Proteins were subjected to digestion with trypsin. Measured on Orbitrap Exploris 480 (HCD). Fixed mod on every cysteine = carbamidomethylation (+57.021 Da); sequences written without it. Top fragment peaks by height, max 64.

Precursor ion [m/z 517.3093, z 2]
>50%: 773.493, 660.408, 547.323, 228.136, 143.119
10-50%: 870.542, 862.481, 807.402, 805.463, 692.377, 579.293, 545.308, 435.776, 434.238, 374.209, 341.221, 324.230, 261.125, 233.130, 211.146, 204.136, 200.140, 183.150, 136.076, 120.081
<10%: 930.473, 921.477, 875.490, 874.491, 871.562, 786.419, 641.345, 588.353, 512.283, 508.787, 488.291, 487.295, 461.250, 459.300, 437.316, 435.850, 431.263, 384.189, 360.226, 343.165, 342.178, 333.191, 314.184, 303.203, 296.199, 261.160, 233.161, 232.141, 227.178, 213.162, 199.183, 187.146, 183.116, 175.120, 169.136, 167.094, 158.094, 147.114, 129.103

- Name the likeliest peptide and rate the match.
  YPLLLTTGR
Certainty: 0.99
Alternative assignments: none in contention

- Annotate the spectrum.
  - y6, 660.408
- y7, 773.493
- y5, 547.323
- y8(2+), 435.776
- imm. Y, 136.076
- PL-CO internal, 183.150
- y4, 434.238
- PL internal, 211.146
- a2, 233.130
- b2, 261.125
- y8, 870.542
- PLL internal, 324.230
- b3, 374.209
- y1, 175.120
- a4, 459.300
- b4, 487.295
- y3, 333.191
- PLLL internal, 437.316
- LL internal, 227.178
- LL-CO internal, 199.183
- y1-NH3, 158.094
- y2, 232.141

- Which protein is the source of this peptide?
  Formate dehydrogenase subunit alpha (EHO51_03565, A0A3G8M1S4, Methylocystis rosea), residues 580 to 588.

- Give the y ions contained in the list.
  y1, y2, y3, y4, y5, y6, y7 and y8.